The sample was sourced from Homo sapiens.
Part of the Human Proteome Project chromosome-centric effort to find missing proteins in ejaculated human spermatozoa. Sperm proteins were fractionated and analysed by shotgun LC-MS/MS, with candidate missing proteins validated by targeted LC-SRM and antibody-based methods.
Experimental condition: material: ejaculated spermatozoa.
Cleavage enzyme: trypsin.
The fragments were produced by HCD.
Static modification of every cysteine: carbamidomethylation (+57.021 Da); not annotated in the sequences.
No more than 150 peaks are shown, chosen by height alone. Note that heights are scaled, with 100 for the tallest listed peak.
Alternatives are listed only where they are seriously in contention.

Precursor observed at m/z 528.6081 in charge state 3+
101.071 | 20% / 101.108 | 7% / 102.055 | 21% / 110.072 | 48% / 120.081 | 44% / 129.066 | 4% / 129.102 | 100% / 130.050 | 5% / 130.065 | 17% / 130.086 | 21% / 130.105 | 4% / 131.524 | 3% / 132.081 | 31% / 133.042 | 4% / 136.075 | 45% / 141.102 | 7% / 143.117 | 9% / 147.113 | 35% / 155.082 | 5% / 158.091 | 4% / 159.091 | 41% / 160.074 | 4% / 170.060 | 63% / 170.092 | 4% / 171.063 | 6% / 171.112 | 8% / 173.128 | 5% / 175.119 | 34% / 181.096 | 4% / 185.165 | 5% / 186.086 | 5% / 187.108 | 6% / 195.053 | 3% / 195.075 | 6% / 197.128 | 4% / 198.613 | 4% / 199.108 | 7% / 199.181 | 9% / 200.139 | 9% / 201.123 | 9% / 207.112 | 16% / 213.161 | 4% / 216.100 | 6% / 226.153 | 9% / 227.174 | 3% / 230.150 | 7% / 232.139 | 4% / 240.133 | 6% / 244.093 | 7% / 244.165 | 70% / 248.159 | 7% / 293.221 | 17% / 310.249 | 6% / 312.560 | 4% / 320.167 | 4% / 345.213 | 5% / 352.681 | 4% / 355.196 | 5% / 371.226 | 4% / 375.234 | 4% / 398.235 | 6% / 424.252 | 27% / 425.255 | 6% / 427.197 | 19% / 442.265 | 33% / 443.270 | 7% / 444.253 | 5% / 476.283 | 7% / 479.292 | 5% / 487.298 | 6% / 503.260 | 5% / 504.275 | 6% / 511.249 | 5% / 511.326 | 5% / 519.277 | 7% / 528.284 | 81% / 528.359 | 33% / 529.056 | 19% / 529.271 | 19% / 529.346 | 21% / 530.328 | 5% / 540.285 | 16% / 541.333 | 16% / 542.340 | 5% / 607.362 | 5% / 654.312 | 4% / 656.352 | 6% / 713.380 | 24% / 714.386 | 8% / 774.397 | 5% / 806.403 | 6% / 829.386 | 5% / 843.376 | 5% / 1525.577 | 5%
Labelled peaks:
  101.071 Imm-Q
  101.108 Imm-K
  102.055 Imm-E
  129.102 y1-H2O
  130.086 y1-NH3
  147.113 y1
  159.091 Imm-W
  226.153 y2-H2O
  244.165 y2
  320.167 y6-NH3++
  345.213 y3
  371.226 int(EKL)
  424.252 y4-H2O
  425.255 y4-H2O isotope
  427.197 b3-NH3
  442.265 y4
  443.270 y4 isotope
  540.285 b4-NH3
  541.333 y5
  542.340 y5 isotope
  656.352 y6
  713.380 y7
  714.386 y7 isotope
Peptide matches: {"WEKLEGQGDVPTPK": "99%"}
Mods: none; Intensity explained: 39%; Backbone bonds with an ion: 7 of 13; From protein: Protein SGT1 homolog (SUGT1, Q9Y2Z0); Species: Homo sapiens; Precursor neutral mass: 1582.802 Da; Order not shown by the fragments: W1-Q7